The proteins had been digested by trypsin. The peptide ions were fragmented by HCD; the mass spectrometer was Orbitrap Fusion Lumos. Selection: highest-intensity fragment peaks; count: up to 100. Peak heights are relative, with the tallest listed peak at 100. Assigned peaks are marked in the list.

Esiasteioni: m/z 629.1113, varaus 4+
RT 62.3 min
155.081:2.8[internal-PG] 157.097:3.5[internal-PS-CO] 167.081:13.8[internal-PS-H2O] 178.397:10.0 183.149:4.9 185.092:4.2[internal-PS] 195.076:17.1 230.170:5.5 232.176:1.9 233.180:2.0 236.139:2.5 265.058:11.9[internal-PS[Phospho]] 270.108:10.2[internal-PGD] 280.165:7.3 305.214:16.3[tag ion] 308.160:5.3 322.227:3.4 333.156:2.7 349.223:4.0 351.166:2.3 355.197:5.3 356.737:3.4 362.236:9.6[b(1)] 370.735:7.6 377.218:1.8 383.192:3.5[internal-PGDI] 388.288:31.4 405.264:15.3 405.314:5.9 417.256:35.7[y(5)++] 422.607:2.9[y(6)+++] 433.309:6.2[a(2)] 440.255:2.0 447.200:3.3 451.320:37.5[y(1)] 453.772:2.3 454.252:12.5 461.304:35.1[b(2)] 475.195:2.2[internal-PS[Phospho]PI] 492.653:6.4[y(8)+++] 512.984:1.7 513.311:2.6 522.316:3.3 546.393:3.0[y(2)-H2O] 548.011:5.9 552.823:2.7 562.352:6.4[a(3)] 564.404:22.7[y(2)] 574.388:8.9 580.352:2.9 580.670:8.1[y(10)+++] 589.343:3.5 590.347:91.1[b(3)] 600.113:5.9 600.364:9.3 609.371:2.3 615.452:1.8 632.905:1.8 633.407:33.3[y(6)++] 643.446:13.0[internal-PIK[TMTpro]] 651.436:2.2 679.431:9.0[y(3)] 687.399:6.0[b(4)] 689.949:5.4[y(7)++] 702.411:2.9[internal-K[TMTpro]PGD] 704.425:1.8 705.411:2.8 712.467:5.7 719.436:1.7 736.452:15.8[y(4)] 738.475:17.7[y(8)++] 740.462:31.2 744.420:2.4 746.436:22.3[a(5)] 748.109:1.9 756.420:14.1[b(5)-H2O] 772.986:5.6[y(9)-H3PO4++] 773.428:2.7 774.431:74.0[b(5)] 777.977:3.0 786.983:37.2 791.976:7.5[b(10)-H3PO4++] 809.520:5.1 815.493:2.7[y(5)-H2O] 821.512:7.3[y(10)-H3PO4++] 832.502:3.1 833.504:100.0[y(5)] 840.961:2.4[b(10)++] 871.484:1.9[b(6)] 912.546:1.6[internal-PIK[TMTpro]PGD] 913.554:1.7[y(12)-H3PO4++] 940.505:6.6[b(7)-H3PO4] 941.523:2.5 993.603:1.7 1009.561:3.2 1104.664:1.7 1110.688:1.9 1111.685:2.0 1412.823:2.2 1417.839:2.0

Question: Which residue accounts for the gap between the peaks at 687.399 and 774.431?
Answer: The step is 87.032; serine (S) has residue mass 87.032 and matches it.

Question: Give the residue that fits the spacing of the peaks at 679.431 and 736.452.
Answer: A difference of 57.021 is observed; it matches glycine (G), residue mass 57.021.

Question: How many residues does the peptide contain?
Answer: The peptide is 15 residues long.

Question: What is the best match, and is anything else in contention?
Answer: {"[TMTpro]-GVEPSPS[Phospho]PIK[TMTpro]PGDIK[TMTpro]": 0.99}